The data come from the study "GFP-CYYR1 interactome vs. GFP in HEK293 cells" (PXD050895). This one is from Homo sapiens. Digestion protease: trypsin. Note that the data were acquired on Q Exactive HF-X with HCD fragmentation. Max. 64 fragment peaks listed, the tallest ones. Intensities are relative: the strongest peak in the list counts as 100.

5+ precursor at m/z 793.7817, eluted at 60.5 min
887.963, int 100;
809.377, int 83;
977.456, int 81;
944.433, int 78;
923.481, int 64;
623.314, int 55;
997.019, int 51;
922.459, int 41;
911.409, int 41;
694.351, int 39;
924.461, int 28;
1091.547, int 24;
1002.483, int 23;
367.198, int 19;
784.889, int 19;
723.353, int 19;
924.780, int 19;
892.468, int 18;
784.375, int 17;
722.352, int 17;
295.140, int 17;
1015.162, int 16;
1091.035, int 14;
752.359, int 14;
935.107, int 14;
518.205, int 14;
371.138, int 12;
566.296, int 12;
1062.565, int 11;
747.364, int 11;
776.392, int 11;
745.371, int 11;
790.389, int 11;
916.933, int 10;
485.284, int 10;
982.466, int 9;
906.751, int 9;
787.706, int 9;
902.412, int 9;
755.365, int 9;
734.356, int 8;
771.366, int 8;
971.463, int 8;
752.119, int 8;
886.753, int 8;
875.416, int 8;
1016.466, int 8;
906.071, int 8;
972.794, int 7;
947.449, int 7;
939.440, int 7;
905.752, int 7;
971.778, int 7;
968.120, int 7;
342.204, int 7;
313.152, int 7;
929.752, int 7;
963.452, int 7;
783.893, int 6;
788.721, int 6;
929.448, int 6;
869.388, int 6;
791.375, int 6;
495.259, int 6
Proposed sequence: [Acetyl]-ALCNGDSKLENAGGDLKDGHHHYEGAVVILDAGAQYGK
Confidence in the match: fairly high, 90%
Alternatives: none in contention
Modifications: acetylation on the N-terminus
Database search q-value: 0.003
Protein's organism: Homo sapiens
Residues whose order the peaks leave open: A1-L9, E10-H22, Y23-A26, Y36-K38
Peak assignments: 809.38: y8; 977.46: b28(3+); 944.43: b9; 623.31: y6; 922.46: y9; 911.41: b26(3+); 694.35: y7; 367.20: y3; 1015.16: b29(3+); 566.30: y5; 790.39: p-17(5+); 771.37: b22(3+); 342.20: internal ILD; 791.38: y8-18; 495.26: y4